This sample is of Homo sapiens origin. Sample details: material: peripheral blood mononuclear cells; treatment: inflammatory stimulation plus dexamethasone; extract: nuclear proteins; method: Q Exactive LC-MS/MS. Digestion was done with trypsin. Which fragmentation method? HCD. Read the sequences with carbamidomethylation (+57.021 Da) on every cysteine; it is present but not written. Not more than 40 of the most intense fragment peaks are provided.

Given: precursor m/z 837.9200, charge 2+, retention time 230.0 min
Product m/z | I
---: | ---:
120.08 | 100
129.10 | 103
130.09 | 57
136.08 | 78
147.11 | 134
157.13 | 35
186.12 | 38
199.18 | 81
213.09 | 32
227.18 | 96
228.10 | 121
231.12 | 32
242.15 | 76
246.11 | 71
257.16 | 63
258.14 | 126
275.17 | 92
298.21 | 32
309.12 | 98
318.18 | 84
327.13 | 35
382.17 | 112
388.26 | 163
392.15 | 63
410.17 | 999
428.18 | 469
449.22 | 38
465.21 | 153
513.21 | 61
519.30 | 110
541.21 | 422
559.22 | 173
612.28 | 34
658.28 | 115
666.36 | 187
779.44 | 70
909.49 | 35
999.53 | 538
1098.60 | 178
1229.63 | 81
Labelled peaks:
imm F	120.08
y(1)-H2O	129.10
y(1)-NH3	130.09
imm Y	136.08
y(1)	147.11
internal-SGT-H2O	228.10
internal-MV	231.12
internal-LQ	242.15
internal-SGT	246.11
y(2)-H2O	257.16
y(2)-NH3	258.14
y(2)	275.17
internal-GLF	318.18
b(4)-H2O	327.13
y(3)	388.26
b(5)-H2O	428.18
internal-GLFM	449.22
y(4)	519.30
b(6)-H2O	559.22
b(7)-H2O	658.28
y(5)	666.36
y(6)	779.44
y(8)	999.53
y(9)	1098.60
y(10)	1229.63
Best hit: Q(+0.98)ASGTMVYGLFMLQK
Confidence: uncertain
Also possible: QASGTMVYGLFMLQK as its M+1 isotope (outside chance)
The extra dalton could be deamidation or an isotope peak.
Organism: Homo sapiens